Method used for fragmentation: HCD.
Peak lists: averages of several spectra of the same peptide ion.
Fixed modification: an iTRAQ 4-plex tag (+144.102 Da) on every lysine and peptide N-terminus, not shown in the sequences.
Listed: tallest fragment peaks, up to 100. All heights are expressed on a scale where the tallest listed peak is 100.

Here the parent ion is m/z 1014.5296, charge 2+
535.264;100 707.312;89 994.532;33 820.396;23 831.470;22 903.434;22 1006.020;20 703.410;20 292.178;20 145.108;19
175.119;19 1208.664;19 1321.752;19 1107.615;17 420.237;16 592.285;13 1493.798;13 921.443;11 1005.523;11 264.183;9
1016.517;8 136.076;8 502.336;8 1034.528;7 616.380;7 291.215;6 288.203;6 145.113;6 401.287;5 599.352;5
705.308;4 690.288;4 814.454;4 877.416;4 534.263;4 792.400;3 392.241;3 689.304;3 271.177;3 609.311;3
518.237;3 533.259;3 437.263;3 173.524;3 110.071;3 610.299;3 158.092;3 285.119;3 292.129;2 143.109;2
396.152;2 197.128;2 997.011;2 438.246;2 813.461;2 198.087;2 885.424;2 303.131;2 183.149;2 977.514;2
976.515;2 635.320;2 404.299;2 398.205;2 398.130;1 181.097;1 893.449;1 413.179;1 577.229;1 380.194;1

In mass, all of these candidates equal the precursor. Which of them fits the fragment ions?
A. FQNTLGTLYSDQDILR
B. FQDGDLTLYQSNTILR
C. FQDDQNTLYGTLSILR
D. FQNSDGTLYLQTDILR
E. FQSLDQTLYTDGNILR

FQDGDLTLYQSNTILR, option B.

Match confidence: 99%
Explained peaks:
136.076 immonium Y
145.108 tag ion
158.092 y1-NH3
175.119 y1
264.183 a1
271.177 y2-NH3
285.119 internal SNT-H2O
288.203 y2
292.129 internal YQ
292.178 b1
303.131 internal SNT
392.241 a2
401.287 y3
420.237 b2
502.336 y4
518.237 b3-NH3
535.264 b3
592.285 b4
599.352 y5-NH3
616.380 y5
689.304 b5-H2O
690.288 b5-NH3
703.410 y6
707.312 b5
792.400 a6
813.461 y7-H2O
820.396 b6
831.470 y7
893.449 a7
903.434 b7-H2O
921.443 b7
976.515 y8-H2O
977.514 y8-NH3
994.532 y8
1005.523 parent-H2O++
1006.020 parent-NH3++
1016.517 b8-H2O
1034.528 b8
1107.615 y9
1208.664 y10
1321.752 y11
1493.798 y13